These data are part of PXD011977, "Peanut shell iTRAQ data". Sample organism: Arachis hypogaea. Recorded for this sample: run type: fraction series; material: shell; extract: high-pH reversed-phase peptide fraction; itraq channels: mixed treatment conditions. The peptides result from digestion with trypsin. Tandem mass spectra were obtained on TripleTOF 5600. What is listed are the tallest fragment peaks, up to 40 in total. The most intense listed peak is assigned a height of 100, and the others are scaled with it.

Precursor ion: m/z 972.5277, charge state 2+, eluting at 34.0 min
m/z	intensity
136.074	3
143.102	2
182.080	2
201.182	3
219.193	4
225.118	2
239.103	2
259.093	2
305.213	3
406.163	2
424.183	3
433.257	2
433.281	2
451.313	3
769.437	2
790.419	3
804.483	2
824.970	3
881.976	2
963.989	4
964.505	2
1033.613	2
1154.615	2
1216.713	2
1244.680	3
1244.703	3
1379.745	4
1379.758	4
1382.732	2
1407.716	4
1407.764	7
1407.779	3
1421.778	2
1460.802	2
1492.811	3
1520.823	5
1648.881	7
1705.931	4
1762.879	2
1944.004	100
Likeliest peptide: [iTRAQ8plex]-QELDRLNAYIQGGY [confident]
Modified residues: an iTRAQ 8-plex tag on the N-terminus
Molecular formula: C79[13C]7H134N23[15N]O27
Mass error: +18.1 ppm
Explained intensity: 73%
Backbone bonds with an ion: 8 of 13
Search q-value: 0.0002
Precursor neutral mass: 1943.041 Da
Ion assignments: 136.074 imm Y, 182.080 y1, 239.103 y2, 305.213 cleaved tag, 424.183 y4, 790.419 b4, 881.976 b13^2, 963.989 parent-17^2, 1154.615 y10, 1244.680 b8, 1379.758 a9, 1382.732 y12, 1407.764 b9, 1520.823 b10, 1648.881 b11, 1705.931 b12, 1944.004 parent